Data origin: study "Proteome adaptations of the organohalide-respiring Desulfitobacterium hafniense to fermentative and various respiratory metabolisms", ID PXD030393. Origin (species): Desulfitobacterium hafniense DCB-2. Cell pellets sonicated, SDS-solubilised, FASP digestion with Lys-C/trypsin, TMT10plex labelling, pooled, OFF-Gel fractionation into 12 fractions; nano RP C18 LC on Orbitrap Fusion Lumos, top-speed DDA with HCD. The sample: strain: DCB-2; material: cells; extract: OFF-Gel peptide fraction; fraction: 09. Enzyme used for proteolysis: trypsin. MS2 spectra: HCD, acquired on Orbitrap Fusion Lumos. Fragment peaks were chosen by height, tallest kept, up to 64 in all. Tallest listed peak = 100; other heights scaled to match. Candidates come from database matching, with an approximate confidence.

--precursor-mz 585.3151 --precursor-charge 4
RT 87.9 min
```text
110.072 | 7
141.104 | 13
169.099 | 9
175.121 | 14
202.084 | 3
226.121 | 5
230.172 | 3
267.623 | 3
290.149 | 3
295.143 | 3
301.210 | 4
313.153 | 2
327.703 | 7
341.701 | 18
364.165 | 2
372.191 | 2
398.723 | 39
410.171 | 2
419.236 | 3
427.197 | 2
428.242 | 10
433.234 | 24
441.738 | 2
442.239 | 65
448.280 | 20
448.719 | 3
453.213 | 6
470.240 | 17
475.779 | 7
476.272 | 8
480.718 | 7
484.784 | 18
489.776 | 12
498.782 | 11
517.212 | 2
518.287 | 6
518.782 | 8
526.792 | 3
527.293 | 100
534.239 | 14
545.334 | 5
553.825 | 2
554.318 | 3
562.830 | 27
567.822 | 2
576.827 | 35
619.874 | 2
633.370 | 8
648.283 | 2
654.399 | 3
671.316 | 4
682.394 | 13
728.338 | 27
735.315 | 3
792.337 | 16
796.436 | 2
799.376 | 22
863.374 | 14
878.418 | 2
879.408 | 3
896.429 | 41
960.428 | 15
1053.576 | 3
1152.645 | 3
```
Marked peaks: y1 +R at 175.121; y2 +D at 290.149; y4 +PM[Oxidation] at 534.239; y4 2+ at 267.623; y5 +N at 648.283; y6 +S at 735.315; y7 +G at 792.337; y8 +A at 863.374; y9 +P at 960.428; y9 2+ at 480.718; b1 +[TMT6plex]-A at 301.210; b2 +F at 448.280; b3 +P at 545.334; b4 +H at 682.394; b4 2+ at 341.701; b5 +N at 796.436; b5 2+ at 398.723; b6 2+ +S at 442.239; b7 2+ +I at 498.782; b8 +G at 1053.576; b8 2+ at 527.293; b9 +V at 1152.645; b9 2+ at 576.827; b10 2+ +I at 633.370; y4-CH4SO at 470.240; y4-NH3 at 517.212; y6-CH4SO at 671.316; y7-CH4SO at 728.338; y8-CH4SO at 799.376; y9-CH4SO at 896.429; y9-CH4SO 2+ at 448.719; b6-H2O 2+ at 433.234; b7-H2O 2+ at 489.776; b8-H2O 2+ at 518.287; b8-NH3 2+ at 518.782; b9-H2O 2+ at 567.822; a4 at 654.399; internal-PA-CO at 141.104; internal-PA at 169.099; internal-NS at 202.084; internal-PAG at 226.121; internal-PAGS at 313.153; internal-NSIG at 372.191; internal-PAGSN at 427.197; imm H at 110.072; cleaved tag at 230.172
Best match: [TMT6plex]-AFPHNSIGVILPAGSNPM[Oxidation]DR
Estimated confidence: very strong
Next best: none close
Precursor mass error: +9.0 ppm; Share of listed intensity explained: 85%; Bonds covered: 18 of 19; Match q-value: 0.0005; From protein: NH(3)-dependent NAD(+) synthetase (nadE, B8FWX5); Position in protein: 50-69; Species: Desulfitobacterium hafniense; Precursor neutral mass: 2337.231 Da